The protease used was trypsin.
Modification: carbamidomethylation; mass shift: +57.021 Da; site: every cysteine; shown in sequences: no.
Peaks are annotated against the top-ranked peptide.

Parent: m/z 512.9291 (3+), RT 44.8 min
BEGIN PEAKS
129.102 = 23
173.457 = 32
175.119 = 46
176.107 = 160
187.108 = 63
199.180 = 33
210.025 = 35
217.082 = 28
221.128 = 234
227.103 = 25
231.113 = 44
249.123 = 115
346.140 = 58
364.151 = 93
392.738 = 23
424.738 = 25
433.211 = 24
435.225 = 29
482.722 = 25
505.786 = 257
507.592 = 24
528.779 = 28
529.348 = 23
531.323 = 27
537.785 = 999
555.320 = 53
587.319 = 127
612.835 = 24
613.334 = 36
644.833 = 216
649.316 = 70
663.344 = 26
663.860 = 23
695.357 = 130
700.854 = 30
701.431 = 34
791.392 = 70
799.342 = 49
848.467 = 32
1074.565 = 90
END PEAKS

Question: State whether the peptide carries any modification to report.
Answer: Yes. On the peptide: oxidation on M7.

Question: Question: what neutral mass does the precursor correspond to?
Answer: From (m/z − 1.00728) × 3 we get 1535.765 Da.

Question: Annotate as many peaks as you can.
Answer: 175.12 y1; 531.32 y4; 701.43 y6; 848.47 y7; 424.74 y7^2; 1074.57 y9; 537.79 y9^2; 587.32 y10^2; 644.83 y11^2; 695.36 y12^2; 249.12 b2; 364.15 b3; 392.74 y7-CH4SO^2; 505.79 y9-CH4SO^2; 528.78 y9-H2O^2; 555.32 y10-CH4SO^2; 612.84 y11-CH4SO^2; 231.11 b2-H2O; 346.14 b3-H2O; 221.13 a2; 217.08 TD internal; 227.10 PE internal; 613.33 y11-CH4SO^2 M+1

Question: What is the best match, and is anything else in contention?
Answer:
  FTDVPEM(ox)GIKVER (99%)

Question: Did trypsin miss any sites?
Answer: The missed-cleavage count is 1, with no cut after K10.

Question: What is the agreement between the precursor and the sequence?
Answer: Theoretical m/z 512.9291; mass error +0.1 ppm.